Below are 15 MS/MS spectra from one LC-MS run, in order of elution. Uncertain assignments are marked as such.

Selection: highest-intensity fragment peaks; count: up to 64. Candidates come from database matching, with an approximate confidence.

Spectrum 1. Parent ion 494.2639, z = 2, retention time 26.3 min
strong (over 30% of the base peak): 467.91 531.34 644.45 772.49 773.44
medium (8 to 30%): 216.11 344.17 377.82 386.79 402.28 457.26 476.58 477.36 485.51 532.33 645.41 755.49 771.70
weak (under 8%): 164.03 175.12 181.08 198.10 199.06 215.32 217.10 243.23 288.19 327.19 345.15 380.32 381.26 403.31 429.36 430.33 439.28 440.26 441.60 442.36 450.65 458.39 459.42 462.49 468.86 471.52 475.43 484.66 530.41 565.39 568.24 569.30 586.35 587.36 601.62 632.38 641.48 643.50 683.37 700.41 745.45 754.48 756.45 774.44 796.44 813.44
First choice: SQQLQ[Deamidated]NLR (prob. 98%)
Molecular formula: C40H70N14O15
Theoretical neutral mass: 986.5145 Da
Mass error: -1.3 ppm
Backbone bonds with an ion: 6 of 7
Neutral mass: 986.513 Da
Identified fragments:
175.12 → y1
198.10 → b2-H2O
199.06 → b2-NH3
216.11 → b2
288.19 → y2
327.19 → b3-NH3
344.17 → b3
386.79 → y6++
402.28 → y3
403.31 → y3 isotope
439.28 → b4-H2O
440.26 → b4-NH3
457.26 → b4
458.39 → b4 isotope
485.51 → parent-H2O++
531.34 → y4
532.33 → y4 isotope
568.24 → b5-H2O
586.35 → b5
587.36 → b5 isotope
644.45 → y5
645.41 → y5 isotope
700.41 → b6
754.48 → y6-H2O
755.49 → y6-NH3
756.45 → y6-NH3 isotope
772.49 → y6
773.44 → y6 isotope
796.44 → b7-NH3
813.44 → b7

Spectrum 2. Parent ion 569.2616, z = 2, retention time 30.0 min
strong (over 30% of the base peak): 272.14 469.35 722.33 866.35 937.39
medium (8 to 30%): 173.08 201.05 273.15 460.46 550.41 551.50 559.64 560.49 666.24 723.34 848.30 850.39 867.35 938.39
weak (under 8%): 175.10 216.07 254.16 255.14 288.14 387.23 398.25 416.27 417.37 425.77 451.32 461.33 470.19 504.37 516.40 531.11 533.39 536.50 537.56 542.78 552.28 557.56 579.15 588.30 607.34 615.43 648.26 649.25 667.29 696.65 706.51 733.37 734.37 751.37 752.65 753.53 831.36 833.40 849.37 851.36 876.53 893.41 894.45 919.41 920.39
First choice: SISQN[Deamidated]GYDPR (prob. 99%)
Molecular formula: C47H72N14O19
Theoretical neutral mass: 1136.5098 Da
Mass error: -1.0 ppm
Backbone bonds with an ion: 8 of 9
Neutral mass: 1136.509 Da
Identified fragments:
173.08 → a2
175.10 → y1
201.05 → b2
254.16 → y2-H2O
272.14 → y2
288.14 → b3
387.23 → y3
398.25 → b4-H2O
416.27 → b4
417.37 → b4 isotope
425.77 → y7++
460.46 → y8-H2O++
469.35 → y8++
550.41 → y4
588.30 → b6
607.34 → y5
722.33 → y6
723.34 → y6 isotope
733.37 → b7-H2O
751.37 → b7
833.40 → y7-NH3
848.30 → b8-H2O
850.39 → y7
851.36 → y7 isotope
866.35 → b8
867.35 → b8 isotope
919.41 → y8-H2O
937.39 → y8
938.39 → y8 isotope

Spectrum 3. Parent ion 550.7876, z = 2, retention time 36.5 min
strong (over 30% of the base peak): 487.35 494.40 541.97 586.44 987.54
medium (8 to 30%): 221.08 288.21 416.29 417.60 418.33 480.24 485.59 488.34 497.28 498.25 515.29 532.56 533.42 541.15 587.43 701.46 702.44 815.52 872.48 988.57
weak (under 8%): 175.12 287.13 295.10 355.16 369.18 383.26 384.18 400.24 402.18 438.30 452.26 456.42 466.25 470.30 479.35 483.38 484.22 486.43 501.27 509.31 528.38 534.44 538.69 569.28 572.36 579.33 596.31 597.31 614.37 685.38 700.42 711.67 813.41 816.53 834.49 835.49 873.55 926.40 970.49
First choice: IN[Deamidated]GNDVAQIR (prob. 99%)
Molecular formula: C45H77N15O17
Theoretical neutral mass: 1099.5622 Da
Mass error: -1.4 ppm
Backbone bonds with an ion: 9 of 9
Neutral mass: 1099.561 Da
Identified fragments:
175.12 → y1
288.21 → y2
383.26 → b4-NH3
400.24 → b4
416.29 → y3
470.30 → y4-NH3
487.35 → y4
488.34 → y4 isotope
494.40 → y9++
497.28 → b5-H2O
498.25 → b5-NH3
515.29 → b5
541.97 → parent-H2O++
586.44 → y5
587.43 → y5 isotope
596.31 → b6-H2O
614.37 → b6
685.38 → b7
701.46 → y6
702.44 → y6 isotope
813.41 → b8
815.52 → y7
816.53 → y7 isotope
872.48 → y8
873.55 → y8 isotope
926.40 → b9
970.49 → y9-NH3
987.54 → y9
988.57 → y9 isotope

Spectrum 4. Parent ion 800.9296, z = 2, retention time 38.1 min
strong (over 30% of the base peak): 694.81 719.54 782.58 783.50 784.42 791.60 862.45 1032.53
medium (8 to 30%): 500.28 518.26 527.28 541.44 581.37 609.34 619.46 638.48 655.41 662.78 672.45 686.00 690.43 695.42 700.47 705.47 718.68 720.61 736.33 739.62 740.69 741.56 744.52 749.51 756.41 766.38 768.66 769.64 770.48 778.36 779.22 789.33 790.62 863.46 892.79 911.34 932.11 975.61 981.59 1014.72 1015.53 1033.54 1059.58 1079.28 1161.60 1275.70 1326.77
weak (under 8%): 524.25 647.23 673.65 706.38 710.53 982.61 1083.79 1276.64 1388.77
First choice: IVINQ[Deamidated]GLGDATQDKK (prob. 98%)
Molecular formula: C68H117N19O25
Theoretical neutral mass: 1599.8468 Da
Mass error: -1.3 ppm
Backbone bonds with an ion: 11 of 14
Neutral mass: 1599.845 Da
Identified fragments:
500.28 → y4-H2O
518.26 → y4
581.37 → y11++
609.34 → b6-NH3
619.46 → y5
638.48 → y12++
690.43 → y6
694.81 → y13++
744.52 → y14++
778.36 → b8-H2O
791.60 → parent-H2O++
862.45 → y8
863.46 → y8 isotope
911.34 → b9
975.61 → y9
1032.53 → y10
1033.54 → y10 isotope
1161.60 → y11
1275.70 → y12
1276.64 → y12 isotope
1326.77 → b13
1388.77 → y13

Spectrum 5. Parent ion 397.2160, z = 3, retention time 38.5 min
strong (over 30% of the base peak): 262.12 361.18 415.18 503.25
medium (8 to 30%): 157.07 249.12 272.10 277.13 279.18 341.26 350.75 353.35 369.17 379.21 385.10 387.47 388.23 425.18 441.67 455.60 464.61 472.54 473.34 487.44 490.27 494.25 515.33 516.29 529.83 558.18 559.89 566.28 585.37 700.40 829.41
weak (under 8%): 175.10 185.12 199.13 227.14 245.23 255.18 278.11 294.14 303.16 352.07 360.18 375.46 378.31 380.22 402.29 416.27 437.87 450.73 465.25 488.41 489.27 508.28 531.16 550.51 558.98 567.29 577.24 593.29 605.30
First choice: ALRPFDQ[Deamidated]VSR (prob. 99%)
Molecular formula: C52H84N16O16
Theoretical neutral mass: 1188.6251 Da
Mass error: +0.9 ppm
Backbone bonds with an ion: 8 of 9
Neutral mass: 1188.626 Da
Identified fragments:
157.07 → a2 or y1-H2O
175.10 → y1
185.12 → b2
262.12 → y2
303.16 → y5++
341.26 → b3
350.75 → b6++
361.18 → y3
415.18 → b7++
425.18 → y7++
464.61 → b8++
490.27 → y4
503.25 → y8++
508.28 → b9++
559.89 → y9++
585.37 → b5
605.30 → y5
700.40 → b6
829.41 → b7

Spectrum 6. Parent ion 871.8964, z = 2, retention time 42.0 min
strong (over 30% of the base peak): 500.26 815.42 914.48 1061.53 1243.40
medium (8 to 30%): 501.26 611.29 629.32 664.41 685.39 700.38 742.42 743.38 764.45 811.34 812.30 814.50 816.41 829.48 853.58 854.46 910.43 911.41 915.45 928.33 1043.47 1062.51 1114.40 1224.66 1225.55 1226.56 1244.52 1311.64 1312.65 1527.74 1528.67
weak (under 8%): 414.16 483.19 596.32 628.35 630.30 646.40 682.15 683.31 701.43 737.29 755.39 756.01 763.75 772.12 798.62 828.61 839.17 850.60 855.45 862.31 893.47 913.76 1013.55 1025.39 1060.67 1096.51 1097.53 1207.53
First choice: SQSESYFVDAQ[Deamidated]PQQK (prob. 99%)
Molecular formula: C75H111N19O29
Theoretical neutral mass: 1741.7795 Da
Mass error: -0.7 ppm
Backbone bonds with an ion: 10 of 14
Neutral mass: 1741.778 Da
Identified fragments:
414.16 → b4-H2O
483.19 → y4-NH3
500.26 → y4
611.29 → y5-H2O
629.32 → y5
630.30 → y5 isotope
664.41 → b6-H2O
682.15 → b6
683.31 → y6-NH3
700.38 → y6
701.43 → y6 isotope
755.39 → y13-H2O++
764.45 → y13++
811.34 → b7-H2O
815.42 → y7
816.41 → y7 isotope
828.61 → y14++
829.48 → b7
910.43 → b8-H2O
914.48 → y8
915.45 → y8 isotope
928.33 → b8
1025.39 → b9-H2O
1043.47 → b9
1061.53 → y9
1062.51 → y9 isotope
1096.51 → b10-H2O
1114.40 → b10
1207.53 → y10-NH3
1224.66 → y10
1225.55 → b11-H2O
1226.56 → b11-H2O isotope
1243.40 → b11
1244.52 → b11 isotope
1311.64 → y11
1312.65 → y11 isotope
1527.74 → y13
1528.67 → y13 isotope

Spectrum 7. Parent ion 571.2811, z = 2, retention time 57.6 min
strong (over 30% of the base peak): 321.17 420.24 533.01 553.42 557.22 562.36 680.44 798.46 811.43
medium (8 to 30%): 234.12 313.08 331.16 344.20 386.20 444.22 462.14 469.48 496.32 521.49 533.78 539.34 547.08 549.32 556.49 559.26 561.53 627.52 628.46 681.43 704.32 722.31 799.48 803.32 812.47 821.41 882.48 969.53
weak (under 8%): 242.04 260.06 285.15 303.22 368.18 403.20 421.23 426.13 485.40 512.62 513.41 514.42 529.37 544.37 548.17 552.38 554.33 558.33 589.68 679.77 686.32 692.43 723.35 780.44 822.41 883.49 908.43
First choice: N[Deamidated]GSAMLFVSSK (prob. 99%)
Molecular formula: C49H80N12O17S
Theoretical neutral mass: 1140.5485 Da
Mass error: -0.8 ppm
Backbone bonds with an ion: 7 of 10
Neutral mass: 1140.548 Da
Identified fragments:
234.12 → y2
242.04 → b3-H2O
260.06 → b3
313.08 → b4-H2O
321.17 → y3
331.16 → b4
403.20 → y4-NH3
420.24 → y4
421.23 → y4 isotope
444.22 → b5-H2O
462.14 → b5
485.40 → y9++
549.32 → y5-H2O
557.22 → b6-H2O
562.36 → parent-H2O++
680.44 → y6
681.43 → y6 isotope
704.32 → b7-H2O
722.31 → b7
723.35 → b7 isotope
803.32 → b8-H2O
811.43 → y7
812.47 → y7 isotope
821.41 → b8
822.41 → b8 isotope
882.48 → y8
883.49 → y8 isotope
908.43 → b9
969.53 → y9

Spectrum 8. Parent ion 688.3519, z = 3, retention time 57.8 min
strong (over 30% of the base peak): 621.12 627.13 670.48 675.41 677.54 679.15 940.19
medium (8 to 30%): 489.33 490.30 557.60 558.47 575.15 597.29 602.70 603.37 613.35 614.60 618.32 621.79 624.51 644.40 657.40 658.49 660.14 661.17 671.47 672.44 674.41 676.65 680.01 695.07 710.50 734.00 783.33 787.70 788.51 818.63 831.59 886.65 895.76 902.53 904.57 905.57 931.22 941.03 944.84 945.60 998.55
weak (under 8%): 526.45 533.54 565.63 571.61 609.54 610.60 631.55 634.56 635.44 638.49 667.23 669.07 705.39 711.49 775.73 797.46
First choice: AIPSEVLSNSYNLGQ[Deamidated]SQVR (prob. 65%) / AIPSEVLSNSYNLGQSQ[Deamidated]VR (prob. 30%)
Positional isomers that this scan does not fully resolve.
Neutral mass: 2062.034 Da
Identified fragments (first sequence):
489.33 → y4
533.54 → y9++
597.29 → b6
618.32 → y5
638.49 → b12++
657.40 → y6-H2O
675.41 → y6
677.54 → y12++
695.07 → b13++
710.50 → b7
711.49 → b7 isotope
734.00 → y13++
788.51 → y7
797.46 → b8
831.59 → b16++
895.76 → b17++
902.53 → y8
940.19 → y17++
998.55 → b10

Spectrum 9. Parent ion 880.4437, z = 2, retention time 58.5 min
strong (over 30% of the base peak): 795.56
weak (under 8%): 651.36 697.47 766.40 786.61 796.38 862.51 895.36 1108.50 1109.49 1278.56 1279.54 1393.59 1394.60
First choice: AVPVN[Deamidated]GLNVEDAVNYGK (prob. 95%)
Molecular formula: C77H122N20O27
Theoretical neutral mass: 1758.8788 Da
Mass error: -3.4 ppm
Backbone bonds with an ion: 2 of 16
Neutral mass: 1758.873 Da
Identified fragments:
651.36 → y6
786.61 → y15-H2O++
795.56 → y15++

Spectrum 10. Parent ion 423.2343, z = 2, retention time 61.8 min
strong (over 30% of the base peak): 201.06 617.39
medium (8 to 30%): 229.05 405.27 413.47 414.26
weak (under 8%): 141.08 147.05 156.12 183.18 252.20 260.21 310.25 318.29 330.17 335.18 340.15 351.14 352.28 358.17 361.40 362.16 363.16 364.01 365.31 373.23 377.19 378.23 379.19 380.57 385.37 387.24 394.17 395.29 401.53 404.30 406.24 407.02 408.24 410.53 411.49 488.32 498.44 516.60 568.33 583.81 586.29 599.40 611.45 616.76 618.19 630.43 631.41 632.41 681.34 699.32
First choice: DIEN[Deamidated]LIK (prob. 99%)
Molecular formula: C37H64N8O14
Theoretical neutral mass: 844.4542 Da
Mass error: -0.2 ppm
Backbone bonds with an ion: 4 of 6
Neutral mass: 844.454 Da
Identified fragments:
147.05 → y1
201.06 → a2
229.05 → b2
414.26 → parent-H2O++
488.32 → y4
586.29 → b5
617.39 → y5
618.19 → y5 isotope
681.34 → b6-H2O
699.32 → b6

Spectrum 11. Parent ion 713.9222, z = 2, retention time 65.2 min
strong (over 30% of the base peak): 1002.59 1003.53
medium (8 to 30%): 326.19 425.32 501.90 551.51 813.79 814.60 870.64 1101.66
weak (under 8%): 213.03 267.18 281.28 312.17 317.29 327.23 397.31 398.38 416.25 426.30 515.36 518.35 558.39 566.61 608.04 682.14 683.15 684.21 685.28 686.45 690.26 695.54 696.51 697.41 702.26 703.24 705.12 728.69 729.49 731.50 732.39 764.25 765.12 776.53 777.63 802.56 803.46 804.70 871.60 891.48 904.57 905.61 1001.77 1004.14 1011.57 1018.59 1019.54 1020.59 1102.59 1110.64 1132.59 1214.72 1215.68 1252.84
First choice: VLIVPQN[Deamidated]FVVAAR (prob. 70%) / VLIVPQ[Deamidated]NFVVAAR (prob. 30%)
Positional isomers that this scan does not fully resolve.
Neutral mass: 1425.830 Da
Identified fragments (first sequence):
213.03 → b2
326.19 → b3
397.31 → a4
416.25 → y4
425.32 → b4
426.30 → b4 isotope
501.90 → y9++
515.36 → y5
551.51 → y10++
608.04 → y11++
705.12 → parent-H2O++
905.61 → y8
1002.59 → y9
1003.53 → y9 isotope
1011.57 → b9
1101.66 → y10
1102.59 → y10 isotope
1110.64 → b10
1214.72 → y11
1215.68 → y11 isotope

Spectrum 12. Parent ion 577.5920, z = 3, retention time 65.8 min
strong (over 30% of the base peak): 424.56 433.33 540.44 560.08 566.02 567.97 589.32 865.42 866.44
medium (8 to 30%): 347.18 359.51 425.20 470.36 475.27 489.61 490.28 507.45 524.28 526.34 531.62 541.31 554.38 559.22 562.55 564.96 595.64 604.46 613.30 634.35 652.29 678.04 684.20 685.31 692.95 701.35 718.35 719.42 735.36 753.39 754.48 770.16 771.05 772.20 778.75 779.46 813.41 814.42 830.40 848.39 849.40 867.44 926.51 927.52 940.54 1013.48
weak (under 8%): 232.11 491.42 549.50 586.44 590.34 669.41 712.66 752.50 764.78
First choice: SSN[Deamidated]SFQTLFENQN[Deamidated]GR (prob. 90%) / SSNSFQ[Deamidated]TLFENQN[Deamidated]GR (prob. 5%)
Positional isomers that this scan does not fully resolve.
Molecular formula: C72H107N21O29
Theoretical neutral mass: 1729.7544 Da
Mass error: -0.1 ppm
Backbone bonds with an ion: 10 of 14
Neutral mass: 1729.754 Da
Identified fragments (first sequence):
232.11 → y2
347.18 → y3
433.33 → y7++
475.27 → y4
507.45 → b9++
524.28 → b5
540.44 → y9++
589.32 → y5
590.34 → y5 isotope
604.46 → y10++
652.29 → b6
678.04 → y11++
692.95 → b12++
701.35 → y6-NH3
718.35 → y6
719.42 → y6 isotope
735.36 → b7-H2O
753.39 → b7
778.75 → y13++ or b14++
848.39 → b8-H2O or y7-NH3
865.42 → y7
866.44 → b8
867.44 → b8 isotope
1013.48 → b9

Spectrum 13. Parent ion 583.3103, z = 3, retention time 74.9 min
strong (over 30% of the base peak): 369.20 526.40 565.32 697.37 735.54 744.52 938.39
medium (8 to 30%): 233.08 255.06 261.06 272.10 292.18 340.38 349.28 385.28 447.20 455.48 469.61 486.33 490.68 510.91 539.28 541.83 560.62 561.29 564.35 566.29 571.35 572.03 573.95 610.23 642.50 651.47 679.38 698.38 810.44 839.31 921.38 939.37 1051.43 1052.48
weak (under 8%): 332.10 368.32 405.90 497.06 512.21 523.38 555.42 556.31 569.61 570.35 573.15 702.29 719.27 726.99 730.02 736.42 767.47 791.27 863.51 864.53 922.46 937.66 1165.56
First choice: FIWYN[Deamidated]NVINPTLPR (prob. 70%) / FIWYNN[Deamidated]VINPTLPR (prob. 30%)
Positional isomers that this scan does not fully resolve.
Neutral mass: 1746.909 Da
Identified fragments (first sequence):
233.08 → a2
255.06 → y2-NH3
261.06 → b2
272.10 → y2
292.18 → y5++
349.28 → y6++
385.28 → y3
405.90 → y7++
447.20 → b3
455.48 → y8++
469.61 → b7++
486.33 → y4
512.21 → y9++
526.40 → b8++
565.32 → y5-H2O
569.61 → y10++
610.23 → b4
642.50 → y11-H2O++
651.47 → y11++
679.38 → y6-H2O
697.37 → y6
698.38 → y6 isotope
730.02 → b12-H2O++
735.54 → y12-H2O++
744.52 → y12++
810.44 → y7
839.31 → b6
921.38 → b7-NH3
922.46 → b7-NH3 isotope
938.39 → b7
939.37 → b7 isotope
1051.43 → b8
1052.48 → b8 isotope
1165.56 → b9

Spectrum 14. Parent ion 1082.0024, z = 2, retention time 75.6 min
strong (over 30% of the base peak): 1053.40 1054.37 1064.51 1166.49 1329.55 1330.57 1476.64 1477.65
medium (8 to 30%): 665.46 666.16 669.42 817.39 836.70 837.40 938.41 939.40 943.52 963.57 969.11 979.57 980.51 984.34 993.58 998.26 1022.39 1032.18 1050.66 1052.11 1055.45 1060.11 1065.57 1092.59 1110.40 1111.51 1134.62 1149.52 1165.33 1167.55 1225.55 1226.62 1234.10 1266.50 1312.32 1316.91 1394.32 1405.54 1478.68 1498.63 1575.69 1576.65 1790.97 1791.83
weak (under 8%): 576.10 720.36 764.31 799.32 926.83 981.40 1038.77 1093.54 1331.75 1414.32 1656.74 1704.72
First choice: TN[Deamidated]GVSQVFYLN[Deamidated]TGDASNFAR (prob. 55%) / TNGVSQ[Deamidated]VFYLN[Deamidated]TGDASNFAR (prob. 30%)
Positional isomers that this scan does not fully resolve.
Neutral mass: 2161.990 Da
Identified fragments (first sequence):
576.10 → y5-H2O
665.46 → y12++ or y6
669.42 → b7-H2O
817.39 → b8-NH3
837.40 → y8
938.41 → y9
980.51 → b9-NH3
981.40 → b9-NH3 isotope
1053.40 → y10
1054.37 → y10 isotope
1092.59 → b10-H2O
1110.40 → b10
1111.51 → b10 isotope
1149.52 → y11-NH3
1166.49 → y11
1167.55 → y11 isotope
1225.55 → b11
1226.62 → b11 isotope
1329.55 → y12
1476.64 → y13
1477.65 → y13 isotope
1498.63 → b14
1575.69 → y14
1576.65 → y14 isotope
1656.74 → b16

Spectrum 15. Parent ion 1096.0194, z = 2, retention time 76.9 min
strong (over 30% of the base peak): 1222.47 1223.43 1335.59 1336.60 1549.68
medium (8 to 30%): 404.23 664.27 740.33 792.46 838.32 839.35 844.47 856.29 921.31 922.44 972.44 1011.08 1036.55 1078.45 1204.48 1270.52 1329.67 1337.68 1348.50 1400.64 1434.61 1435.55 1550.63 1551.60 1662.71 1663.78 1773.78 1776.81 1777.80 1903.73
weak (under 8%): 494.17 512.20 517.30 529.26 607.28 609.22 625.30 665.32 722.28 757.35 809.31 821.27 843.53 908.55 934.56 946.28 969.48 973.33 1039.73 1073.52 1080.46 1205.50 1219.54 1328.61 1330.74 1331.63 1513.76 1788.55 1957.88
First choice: LGEN[Deamidated]NIDVLEGDEQFIDAAK (prob. 65%) / LGENN[Deamidated]IDVLEGDEQFIDAAK (prob. 30%)
Positional isomers that this scan does not fully resolve.
Protein: trypsin (PRSS2, A0A4X1UYH1)
Neutral mass: 2190.024 Da
Identified fragments (first sequence):
404.23 → y4
512.20 → b5-NH3
517.30 → y5
529.26 → b5
625.30 → b6-NH3
664.27 → y6
665.32 → y6 isotope
740.33 → b7-NH3
757.35 → b7
792.46 → y7
838.32 → b8-H2O
856.29 → b8
921.31 → y8
922.44 → y8 isotope
946.28 → y17++
969.48 → b9
1011.08 → y18++
1036.55 → y9
1080.46 → b10-H2O
1204.48 → y11-H2O
1222.47 → y11
1223.43 → y11 isotope
1270.52 → b12
1335.59 → y12
1336.60 → y12 isotope
1434.61 → y13
1435.55 → y13 isotope
1549.68 → y14
1550.63 → y14 isotope
1662.71 → y15
1663.78 → y15 isotope
1776.81 → y16
1777.80 → y16 isotope

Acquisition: The peptides come from proteins digested with trypsin. Spectra were acquired by CID fragmentation; the instrument was LTQ Orbitrap Velos. Fragments were measured at unit resolution, so match them within 0.5 m/z.